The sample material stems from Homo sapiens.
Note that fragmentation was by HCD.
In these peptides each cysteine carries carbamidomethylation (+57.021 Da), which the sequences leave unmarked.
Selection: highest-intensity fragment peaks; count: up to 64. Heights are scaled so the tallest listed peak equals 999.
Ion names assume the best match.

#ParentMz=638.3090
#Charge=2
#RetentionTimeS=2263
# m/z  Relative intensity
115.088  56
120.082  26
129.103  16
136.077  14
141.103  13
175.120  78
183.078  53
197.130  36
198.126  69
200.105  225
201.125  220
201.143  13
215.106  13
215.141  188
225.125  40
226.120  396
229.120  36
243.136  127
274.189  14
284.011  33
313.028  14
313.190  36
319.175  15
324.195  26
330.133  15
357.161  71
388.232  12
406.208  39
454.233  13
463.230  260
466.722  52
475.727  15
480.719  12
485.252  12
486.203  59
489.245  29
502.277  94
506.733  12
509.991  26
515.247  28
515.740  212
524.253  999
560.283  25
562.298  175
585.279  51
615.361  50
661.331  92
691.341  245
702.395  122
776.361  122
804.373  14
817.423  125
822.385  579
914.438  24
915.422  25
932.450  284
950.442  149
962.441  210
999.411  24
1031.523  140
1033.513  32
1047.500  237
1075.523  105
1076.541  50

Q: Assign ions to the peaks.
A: 175.120 y1 +R, 319.175 y3 +GS, 406.208 y4 +S, 463.230 y5 +G, 562.298 y6 +V, 691.341 y7 +E, 822.385 y8 +M, 950.442 y9 +Q, 475.727 y9++, 1047.500 y10 +P, 524.253 y10++, 229.120 b2 +DL, 454.233 b4 +PQ, 585.279 b5 +M, 804.373 y8-H2O, 466.722 y9-H2O++, 515.247 y10-H2O++, 515.740 y10-NH3++, 201.125 a2, 198.126 int PQ-CO, 226.120 int PQ, 357.161 int PQM, 486.203 int PQME

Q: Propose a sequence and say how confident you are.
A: DLPQMEVGSGSR
Match probability: 99%
Competing matches: none in contention

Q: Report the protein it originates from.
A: EP300-interacting inhibitor of differentiation 1 (EID1, Q9Y6B2), residues 27 to 38.

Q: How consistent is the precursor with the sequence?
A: The calculated m/z comes out at 638.3035, for an error of +8.6 ppm.

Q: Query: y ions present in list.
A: y1, y3, y4, y5, y6, y7, y8, y9 and y10.

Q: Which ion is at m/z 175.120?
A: m/z 175.120 = y1; the last residue (R), charge 1+.